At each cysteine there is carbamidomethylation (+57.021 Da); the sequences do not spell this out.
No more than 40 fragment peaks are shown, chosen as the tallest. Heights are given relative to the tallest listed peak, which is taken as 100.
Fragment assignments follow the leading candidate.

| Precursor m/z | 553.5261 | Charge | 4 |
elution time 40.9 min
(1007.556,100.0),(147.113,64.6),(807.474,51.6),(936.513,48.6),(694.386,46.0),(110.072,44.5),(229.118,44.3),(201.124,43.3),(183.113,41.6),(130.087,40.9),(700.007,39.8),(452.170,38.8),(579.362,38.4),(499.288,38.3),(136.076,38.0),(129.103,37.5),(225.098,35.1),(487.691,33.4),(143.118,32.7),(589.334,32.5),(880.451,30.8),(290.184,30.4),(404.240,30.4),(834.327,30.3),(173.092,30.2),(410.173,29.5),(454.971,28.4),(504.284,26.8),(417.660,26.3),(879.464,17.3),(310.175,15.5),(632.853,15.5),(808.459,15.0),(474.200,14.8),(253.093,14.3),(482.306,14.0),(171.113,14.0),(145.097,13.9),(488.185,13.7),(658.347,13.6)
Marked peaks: 147.11 y1+ +K, 310.18 y2+ +Y, 579.36 y4+ +RL, 290.18 y4++, 694.39 y5+ +D, 807.47 y6+ +L, 404.24 y6++, 936.51 y7+ +E, 1007.56 y8+ +A, 504.28 y8++, 589.33 y10++ +AV, 632.85 y11++ +S, 700.01 y18+++, 229.12 b2+ +ID, 410.17 b7++, 474.20 b8++ +Q, 129.10 y1-H2O+, 130.09 y1-NH3+, 201.12 a2+, 143.12 int(AV-CO), 171.11 int(AV), 225.10 int(SH), 253.09 int(HD), 110.07 imm H, 136.08 imm Y
Sequence: IDSHHDNQSAVAELDRLYK, 99%
Mods: none; Molecular formula: C94H147N29O33; Intensity explained: 71%; Precursor neutral mass: 2210.075 Da

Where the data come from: Organism(s): Homo sapiens. Digestion enzyme: trypsin. Fragmentation was carried out by HCD.